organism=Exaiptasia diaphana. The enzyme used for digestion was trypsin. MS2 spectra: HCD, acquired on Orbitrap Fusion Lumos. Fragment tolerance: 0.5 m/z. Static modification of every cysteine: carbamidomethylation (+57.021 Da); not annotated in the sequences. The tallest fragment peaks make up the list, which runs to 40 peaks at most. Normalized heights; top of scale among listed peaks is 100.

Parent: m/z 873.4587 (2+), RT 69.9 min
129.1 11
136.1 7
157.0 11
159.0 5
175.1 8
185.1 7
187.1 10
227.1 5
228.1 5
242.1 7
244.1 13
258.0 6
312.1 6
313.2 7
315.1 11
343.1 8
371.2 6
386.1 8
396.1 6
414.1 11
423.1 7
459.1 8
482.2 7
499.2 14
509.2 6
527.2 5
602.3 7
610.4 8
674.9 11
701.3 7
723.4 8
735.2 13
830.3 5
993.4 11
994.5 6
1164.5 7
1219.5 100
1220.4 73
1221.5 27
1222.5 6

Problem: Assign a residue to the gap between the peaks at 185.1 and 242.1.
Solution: Between the peaks lies a gap of 57.0, matching glycine (G), for which the residue mass is 57.0.

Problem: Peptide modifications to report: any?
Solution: No modifications to list.

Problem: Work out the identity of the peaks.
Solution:
* 175.1 = y1 +R
* 602.3 = y6
* 701.3 = y7 +V
* 830.3 = y8 +E
* 993.4 = y9 +Y
* 1219.5 = y11 +PE
* 610.4 = y11(2+)
* 185.1 = b2 +AI
* 242.1 = b3 +G
* 371.2 = b4 +E
* 527.2 = b6 +GV
* 258.0 = y2-H2O
* 509.2 = b6-H2O
* 735.2 = b8-H2O
* 343.1 = a4
* 499.2 = a6
* 157.0 = a2 or y1-H2O
* 136.1 = immonium Y
* 994.5 = y9 13C
* 1220.4 = y11 13C

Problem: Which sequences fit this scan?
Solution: AIGEGVPEYEVALAATR 99%

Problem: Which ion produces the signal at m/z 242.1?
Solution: The signal at m/z 242.1 is annotated b3: the first 3 residues (AIG), charge 1+.

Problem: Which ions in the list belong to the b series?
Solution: b2, b3, b4 and b6.